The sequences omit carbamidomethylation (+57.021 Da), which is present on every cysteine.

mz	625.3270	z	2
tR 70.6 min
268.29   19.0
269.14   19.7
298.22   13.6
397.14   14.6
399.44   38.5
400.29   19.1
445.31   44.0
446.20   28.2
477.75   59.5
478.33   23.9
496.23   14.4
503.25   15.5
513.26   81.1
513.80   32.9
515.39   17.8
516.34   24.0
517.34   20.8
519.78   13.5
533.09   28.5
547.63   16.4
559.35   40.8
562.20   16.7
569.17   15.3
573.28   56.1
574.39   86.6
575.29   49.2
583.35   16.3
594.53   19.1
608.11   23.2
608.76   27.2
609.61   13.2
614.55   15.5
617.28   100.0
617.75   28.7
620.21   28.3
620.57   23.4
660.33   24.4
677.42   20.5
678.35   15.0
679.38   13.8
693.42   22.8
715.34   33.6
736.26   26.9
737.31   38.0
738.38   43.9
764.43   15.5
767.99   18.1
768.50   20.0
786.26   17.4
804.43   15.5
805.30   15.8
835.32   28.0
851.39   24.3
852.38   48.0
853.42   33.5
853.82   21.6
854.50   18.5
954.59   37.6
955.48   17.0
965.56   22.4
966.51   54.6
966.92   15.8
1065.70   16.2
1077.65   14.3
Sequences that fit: {"VSVLDYGAGNVR": "90%"}
Elemental formula: C54H88N16O18; Precursor mass error: -5.4 ppm; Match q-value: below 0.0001; From protein: Imidazole glycerol phosphate synthase hisHF (AB1Y20_005915, A0AB34J075); Residues: 3-14
Ion assignments:
- y4, 445.31
- y5, 516.34
- y6, 573.28
- y7, 736.26
- y8, 851.39
- b4, 399.44
- b6, 677.42
- b8, 805.30
- b3-H2O, 268.29
- b5-H2O, 496.23
- parent-NH3²⁺, 617.28

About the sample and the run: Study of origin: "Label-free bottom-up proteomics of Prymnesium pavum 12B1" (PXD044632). Sample species: Prymnesium parvum. Sample details: strain: 12B1; material: lyophilized cell pellet; extract: tryptic peptides (urea/SDS lysate). enzyme=trypsin. The fragmentation method was CID, and the measurements were made on Orbitrap Fusion. Fragments were measured at unit resolution, so match them within 0.5 m/z.